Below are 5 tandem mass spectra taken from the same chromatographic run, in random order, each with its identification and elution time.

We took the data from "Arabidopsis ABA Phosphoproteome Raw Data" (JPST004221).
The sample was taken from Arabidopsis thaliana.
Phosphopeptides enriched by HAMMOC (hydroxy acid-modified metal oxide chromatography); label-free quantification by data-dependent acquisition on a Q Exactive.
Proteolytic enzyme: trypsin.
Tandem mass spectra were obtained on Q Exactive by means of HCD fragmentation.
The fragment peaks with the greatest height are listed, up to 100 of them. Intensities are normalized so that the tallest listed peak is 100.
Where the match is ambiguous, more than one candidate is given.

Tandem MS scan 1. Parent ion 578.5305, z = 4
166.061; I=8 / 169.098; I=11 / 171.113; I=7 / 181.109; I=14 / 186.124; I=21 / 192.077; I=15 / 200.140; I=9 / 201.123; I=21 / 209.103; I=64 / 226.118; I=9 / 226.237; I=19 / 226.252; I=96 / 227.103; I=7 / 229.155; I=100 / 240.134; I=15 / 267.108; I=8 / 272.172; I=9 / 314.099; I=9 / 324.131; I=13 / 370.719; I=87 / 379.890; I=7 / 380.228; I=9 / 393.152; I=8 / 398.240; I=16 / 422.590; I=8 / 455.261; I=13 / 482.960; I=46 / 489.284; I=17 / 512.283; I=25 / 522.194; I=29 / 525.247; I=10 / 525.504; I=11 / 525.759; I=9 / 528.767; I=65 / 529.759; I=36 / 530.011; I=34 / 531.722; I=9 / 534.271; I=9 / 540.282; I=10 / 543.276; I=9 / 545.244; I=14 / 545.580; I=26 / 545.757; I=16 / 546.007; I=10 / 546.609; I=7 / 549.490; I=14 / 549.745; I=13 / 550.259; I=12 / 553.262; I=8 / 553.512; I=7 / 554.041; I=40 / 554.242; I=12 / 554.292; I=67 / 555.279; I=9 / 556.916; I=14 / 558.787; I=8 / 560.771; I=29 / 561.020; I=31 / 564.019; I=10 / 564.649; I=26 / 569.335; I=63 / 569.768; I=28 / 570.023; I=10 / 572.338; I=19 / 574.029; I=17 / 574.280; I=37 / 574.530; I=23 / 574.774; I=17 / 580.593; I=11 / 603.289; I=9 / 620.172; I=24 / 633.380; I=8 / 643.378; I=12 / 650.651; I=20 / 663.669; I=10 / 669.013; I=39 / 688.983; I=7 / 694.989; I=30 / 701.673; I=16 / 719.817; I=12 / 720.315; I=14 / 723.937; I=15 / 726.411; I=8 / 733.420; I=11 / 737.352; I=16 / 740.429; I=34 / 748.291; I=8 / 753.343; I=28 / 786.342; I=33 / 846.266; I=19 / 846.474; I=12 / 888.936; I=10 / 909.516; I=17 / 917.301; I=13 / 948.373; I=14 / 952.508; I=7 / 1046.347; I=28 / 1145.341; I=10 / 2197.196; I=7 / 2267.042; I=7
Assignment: AHDS(+79.97)EPEAEKPTAKPAGTGKPL - 99%
Interpreted peaks:
229.16 y2
572.34 y6
643.38 y7
740.43 y8
370.72 y8^2+
569.34 y12^2+
379.89 y12^3+
633.38 y13^2+
422.59 y13^3+
733.42 y15^2+
489.28 y15^3+
846.47 y17^2+
564.65 y17^3+
701.67 y20^3+
560.77 y21^4+
209.10 b2
324.13 b3
620.17 b5
846.27 b7
917.30 b8
1046.35 b9
786.34 b14^2+
556.92 b15^3+
580.59 b16^3+
694.99 b20^3+
393.15 b4-H3PO4
522.19 b5-H3PO4
748.29 b7-H3PO4
948.37 b9-H3PO4
737.35 b14-H3PO4^2+
181.11 a2
554.04 precursor-H3PO4^4+
574.03 precursor-H2O^4+
169.10 int(PA)
186.12 int(GK)
200.14 int(AK)
226.12 int(PAG)
227.10 int(EP)
398.24 int(KPTA)
512.28 int(PAGTGK)
555.28 int(PEAEK)
380.23 y12^3+ M+1
554.29 precursor-H3PO4^4+ M+1
561.02 y21^4+ M+1
574.28 precursor-H2O^4+ M+1
574.53 precursor-H2O^4+ M+2
RT (min): 31.1

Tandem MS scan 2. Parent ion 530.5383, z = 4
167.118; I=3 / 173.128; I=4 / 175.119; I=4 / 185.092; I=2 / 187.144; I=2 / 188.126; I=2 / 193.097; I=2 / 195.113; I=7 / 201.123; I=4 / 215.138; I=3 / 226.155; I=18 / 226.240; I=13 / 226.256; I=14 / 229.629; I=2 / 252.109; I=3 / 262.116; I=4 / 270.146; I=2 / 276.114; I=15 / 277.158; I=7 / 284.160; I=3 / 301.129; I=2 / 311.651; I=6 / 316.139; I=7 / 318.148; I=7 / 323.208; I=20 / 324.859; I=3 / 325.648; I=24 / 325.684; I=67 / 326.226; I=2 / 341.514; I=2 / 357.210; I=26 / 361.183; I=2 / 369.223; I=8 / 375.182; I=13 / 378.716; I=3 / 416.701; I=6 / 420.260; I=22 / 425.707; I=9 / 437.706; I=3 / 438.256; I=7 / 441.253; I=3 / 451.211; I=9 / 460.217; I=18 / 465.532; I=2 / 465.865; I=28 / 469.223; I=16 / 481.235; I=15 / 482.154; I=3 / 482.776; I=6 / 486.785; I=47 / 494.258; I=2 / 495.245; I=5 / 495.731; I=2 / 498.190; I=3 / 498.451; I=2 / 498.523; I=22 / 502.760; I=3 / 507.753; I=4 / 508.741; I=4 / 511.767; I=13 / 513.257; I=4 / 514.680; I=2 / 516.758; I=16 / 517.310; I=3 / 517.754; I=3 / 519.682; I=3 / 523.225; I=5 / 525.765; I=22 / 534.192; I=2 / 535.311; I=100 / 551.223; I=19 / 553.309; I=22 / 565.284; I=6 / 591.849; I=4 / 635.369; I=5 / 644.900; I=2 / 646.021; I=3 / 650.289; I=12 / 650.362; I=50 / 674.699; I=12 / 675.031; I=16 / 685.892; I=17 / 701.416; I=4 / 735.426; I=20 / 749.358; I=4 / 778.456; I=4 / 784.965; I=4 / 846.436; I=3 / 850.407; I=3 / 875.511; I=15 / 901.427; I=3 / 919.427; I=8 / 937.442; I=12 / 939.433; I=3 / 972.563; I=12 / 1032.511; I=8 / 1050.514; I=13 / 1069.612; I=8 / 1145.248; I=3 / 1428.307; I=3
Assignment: PSDNHVVTSLPPPKPPSPPR - 99%
Interpreted peaks:
175.12 y1
369.22 y3
553.31 y5
277.16 y5^2+
650.36 y6
325.68 y6^2+
778.46 y7
875.51 y8
438.26 y8^2+
972.56 y9
486.79 y9^2+
324.86 y9^3+
1069.61 y10
535.31 y10^2+
357.21 y10^3+
591.85 y11^2+
635.37 y12^2+
685.89 y13^2+
735.43 y14^2+
784.97 y15^2+
674.70 y19^3+
185.09 b2
551.22 b5
276.11 b5^2+
650.29 b6
325.65 b6^2+
749.36 b7
375.18 b7^2+
850.41 b8
425.71 b8^2+
937.44 b9
469.22 b9^2+
1050.51 b10
525.77 b10^2+
534.19 b5-NH3
416.70 b8-H2O^2+
919.43 b9-H2O
460.22 b9-H2O^2+
1032.51 b10-H2O
516.76 b10-H2O^2+
565.28 b11-H2O^2+
523.23 a5
167.12 int(PP-CO)
173.13 int(VT-CO)
195.11 int(PP)
201.12 int(VT)
226.16 int(PK)
252.11 int(NH)
323.21 int(PPK)
420.26 int(PPPK)
517.31 int(PPPKP)
675.03 y19^3+ M+1
RT (min): 58.5

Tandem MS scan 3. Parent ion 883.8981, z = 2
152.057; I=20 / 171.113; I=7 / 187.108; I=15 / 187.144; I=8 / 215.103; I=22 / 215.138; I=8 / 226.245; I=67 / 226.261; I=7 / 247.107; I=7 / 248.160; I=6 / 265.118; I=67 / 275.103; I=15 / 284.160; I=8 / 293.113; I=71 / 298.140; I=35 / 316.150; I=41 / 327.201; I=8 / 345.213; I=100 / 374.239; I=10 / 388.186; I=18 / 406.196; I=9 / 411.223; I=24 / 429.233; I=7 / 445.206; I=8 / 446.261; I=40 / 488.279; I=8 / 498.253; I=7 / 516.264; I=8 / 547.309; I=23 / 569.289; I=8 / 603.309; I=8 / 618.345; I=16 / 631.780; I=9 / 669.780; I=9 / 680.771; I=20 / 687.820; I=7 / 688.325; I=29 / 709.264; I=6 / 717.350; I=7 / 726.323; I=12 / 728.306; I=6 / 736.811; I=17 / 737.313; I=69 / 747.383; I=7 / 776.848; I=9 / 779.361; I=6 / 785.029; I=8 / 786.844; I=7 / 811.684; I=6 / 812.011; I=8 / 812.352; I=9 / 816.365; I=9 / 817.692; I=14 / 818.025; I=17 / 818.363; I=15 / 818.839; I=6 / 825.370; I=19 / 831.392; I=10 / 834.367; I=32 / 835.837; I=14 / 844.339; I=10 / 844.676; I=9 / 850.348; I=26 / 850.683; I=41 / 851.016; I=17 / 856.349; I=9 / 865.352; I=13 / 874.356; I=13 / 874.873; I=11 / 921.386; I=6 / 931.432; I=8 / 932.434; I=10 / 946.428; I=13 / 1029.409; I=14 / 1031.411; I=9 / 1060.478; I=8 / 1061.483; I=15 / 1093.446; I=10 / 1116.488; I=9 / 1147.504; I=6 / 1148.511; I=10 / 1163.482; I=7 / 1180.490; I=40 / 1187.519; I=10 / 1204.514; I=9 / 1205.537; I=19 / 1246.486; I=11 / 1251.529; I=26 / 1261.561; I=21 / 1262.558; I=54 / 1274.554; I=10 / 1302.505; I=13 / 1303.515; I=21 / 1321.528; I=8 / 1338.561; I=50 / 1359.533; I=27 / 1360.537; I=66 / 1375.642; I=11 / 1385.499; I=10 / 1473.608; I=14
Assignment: DVTLSASM(+15.99)DNNN(+0.98)NNIK - 85% or DVTLSASM(+15.99)DNNNN(+0.98)NIK - 10%
The doubt is over which residue is modified.
Interpreted peaks for the leading candidate:
374.24 y3
488.28 y4
603.31 y5
717.35 y6
831.39 y7
946.43 y8
1093.45 y9
1180.49 y10
1251.53 y11
1338.56 y12
669.78 y12^2+
726.32 y13^2+
776.85 y14^2+
215.10 b2
316.15 b3
429.23 b4
516.26 b5
1116.49 y10-CH4SO
1187.52 y11-CH4SO
1274.55 y12-CH4SO
1321.53 y12-NH3
298.14 b3-H2O
411.22 b4-H2O
498.25 b5-H2O
569.29 b6-H2O
187.11 a2
RT (min): 42.3

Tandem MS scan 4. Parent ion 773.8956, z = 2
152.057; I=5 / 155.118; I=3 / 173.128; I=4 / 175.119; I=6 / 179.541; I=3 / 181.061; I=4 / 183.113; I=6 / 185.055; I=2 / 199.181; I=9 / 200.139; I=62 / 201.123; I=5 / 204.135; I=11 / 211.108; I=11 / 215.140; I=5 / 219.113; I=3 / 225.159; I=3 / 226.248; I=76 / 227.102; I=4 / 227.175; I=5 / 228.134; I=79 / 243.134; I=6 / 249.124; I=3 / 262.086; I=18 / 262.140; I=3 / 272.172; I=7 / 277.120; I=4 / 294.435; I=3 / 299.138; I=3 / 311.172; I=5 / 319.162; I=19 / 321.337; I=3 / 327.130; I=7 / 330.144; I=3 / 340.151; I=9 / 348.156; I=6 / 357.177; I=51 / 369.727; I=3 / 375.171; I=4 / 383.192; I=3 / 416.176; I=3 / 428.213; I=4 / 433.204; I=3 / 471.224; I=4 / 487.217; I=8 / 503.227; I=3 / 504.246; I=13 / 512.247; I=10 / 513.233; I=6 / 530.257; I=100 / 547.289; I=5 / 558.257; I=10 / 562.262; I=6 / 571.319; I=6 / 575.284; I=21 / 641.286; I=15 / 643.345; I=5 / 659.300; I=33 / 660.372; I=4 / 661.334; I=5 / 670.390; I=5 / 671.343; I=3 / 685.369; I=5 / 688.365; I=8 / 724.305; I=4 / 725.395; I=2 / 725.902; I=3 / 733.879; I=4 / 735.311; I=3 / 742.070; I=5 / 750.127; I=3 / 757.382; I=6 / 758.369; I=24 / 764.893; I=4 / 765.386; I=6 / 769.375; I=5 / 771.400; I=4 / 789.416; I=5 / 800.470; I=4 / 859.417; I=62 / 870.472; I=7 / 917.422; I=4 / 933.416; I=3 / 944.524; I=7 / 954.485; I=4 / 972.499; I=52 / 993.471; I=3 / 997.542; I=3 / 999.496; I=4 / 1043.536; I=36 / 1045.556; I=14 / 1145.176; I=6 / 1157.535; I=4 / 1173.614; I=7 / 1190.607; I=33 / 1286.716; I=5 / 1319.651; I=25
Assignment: NLEFALTVEPNN(+0.98)GK - 99%
Interpreted peaks:
204.14 y2
319.16 y3
433.20 y4
530.26 y5
659.30 y6
758.37 y7
859.42 y8
972.50 y9
1043.54 y10
1190.61 y11
1319.65 y12
228.13 b2
357.18 b3
504.25 b4
575.28 b5
688.37 b6
789.42 b7
416.18 y4-NH3
513.23 y5-NH3
641.29 y6-H2O
954.49 y9-H2O
211.11 b2-NH3
340.15 b3-NH3
487.22 b4-NH3
558.26 b5-NH3
671.34 b6-NH3
771.40 b7-H2O
870.47 b8-H2O
200.14 a2
547.29 a5
660.37 a6
764.89 precursor-H2O^2+
765.39 precursor-NH3^2+
173.13 int(TV-CO)
183.11 int(TV-H2O)
201.12 int(TV)
215.14 int(LT)
219.11 int(FA)
227.10 int(EP)
243.13 int(LE)
249.12 int(EF-CO)
277.12 int(EF)
327.13 int(PNN(+0.98))
330.14 int(EFA-H2O)
348.16 int(EFA)
RT (min): 88.2

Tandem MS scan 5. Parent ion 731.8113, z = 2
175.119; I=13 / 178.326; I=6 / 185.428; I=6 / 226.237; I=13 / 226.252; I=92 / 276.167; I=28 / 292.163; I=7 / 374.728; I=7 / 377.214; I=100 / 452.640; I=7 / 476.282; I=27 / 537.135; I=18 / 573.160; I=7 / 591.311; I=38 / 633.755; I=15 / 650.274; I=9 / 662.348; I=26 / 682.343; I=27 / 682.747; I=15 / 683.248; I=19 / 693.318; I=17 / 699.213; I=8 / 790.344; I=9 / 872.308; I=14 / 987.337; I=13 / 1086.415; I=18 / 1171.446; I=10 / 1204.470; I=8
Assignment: KYGEDGC(+47.98)ADVTTR - 85%
Interpreted peaks:
175.12 y1
276.17 y2
377.21 y3
476.28 y4
591.31 y5
662.35 y6
1171.45 y11
292.16 b2
650.27 b6
872.31 b8
987.34 b9
1086.42 b10
RT (min): 24.1